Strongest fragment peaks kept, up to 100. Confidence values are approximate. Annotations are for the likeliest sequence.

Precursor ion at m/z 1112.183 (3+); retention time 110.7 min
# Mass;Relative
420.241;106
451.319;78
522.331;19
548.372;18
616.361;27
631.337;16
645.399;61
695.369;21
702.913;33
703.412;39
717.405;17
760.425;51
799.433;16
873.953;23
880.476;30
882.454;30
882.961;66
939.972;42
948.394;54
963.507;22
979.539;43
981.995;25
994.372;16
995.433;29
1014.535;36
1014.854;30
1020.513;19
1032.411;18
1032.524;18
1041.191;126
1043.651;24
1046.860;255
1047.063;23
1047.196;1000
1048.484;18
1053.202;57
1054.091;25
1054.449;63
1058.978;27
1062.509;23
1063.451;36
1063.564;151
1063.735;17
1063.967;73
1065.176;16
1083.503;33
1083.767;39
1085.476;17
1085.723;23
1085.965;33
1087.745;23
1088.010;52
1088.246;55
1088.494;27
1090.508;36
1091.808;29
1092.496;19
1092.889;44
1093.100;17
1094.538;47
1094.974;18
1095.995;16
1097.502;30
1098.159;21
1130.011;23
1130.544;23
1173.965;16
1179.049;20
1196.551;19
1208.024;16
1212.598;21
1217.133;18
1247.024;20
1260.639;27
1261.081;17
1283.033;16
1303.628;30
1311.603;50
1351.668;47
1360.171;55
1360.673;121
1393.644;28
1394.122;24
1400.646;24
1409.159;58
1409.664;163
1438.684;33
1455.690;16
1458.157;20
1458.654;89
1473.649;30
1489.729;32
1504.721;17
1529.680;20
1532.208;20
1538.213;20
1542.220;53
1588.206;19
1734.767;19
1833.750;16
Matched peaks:
* 451.319 = y1 +K(tmtpro)
* 1043.651 = y3 +C(cam)K(tmtpro)
* 522.331 = y3(2+)
* 645.399 = y5(2+) +FV
* 702.913 = y6(2+) +D
* 760.425 = y7(2+) +D
* 882.454 = y9(2+) +ED
* 939.972 = y10(2+) +D
* 1458.157 = y18(2+)
* 420.241 = b1 +(tmtpro)-D
* 616.361 = b3 +PV
* 717.405 = b4 +T
* 880.476 = b5 +Y
* 979.539 = b6 +V
* 873.953 = y9-17(2+)
* 1179.049 = y14-98(2+)
* 1409.159 = y18-98(2+)
* 1473.649 = b10-98
* 703.412 = y6(2+) 13C
* 1409.664 = y18-98(2+) 13C
Candidate sequences:
* (tmtpro)-DPVTYVS(ph)ET(ph)DEDDDFVC(cam)K(tmtpro)K(tmtpro) - 0.98
Formula: C120[13C]21H221N25[15N]6O54P2S | Theoretical neutral mass: 3333.5223 Da | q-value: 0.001 | Protein's organism: Mus musculus | Precursor neutral mass: 3333.527 Da | Residues whose order the peaks leave open: P2-V3, S7-T9, E11-D12, F15-V16, C17-K18

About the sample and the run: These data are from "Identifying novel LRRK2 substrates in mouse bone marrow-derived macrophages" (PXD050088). The sample originates from Mus musculus. Experimental condition: material: bone marrow-derived macrophages. The sample was digested using trypsin. For these measurements the instrument was Orbitrap Eclipse and fragmentation was done by CID.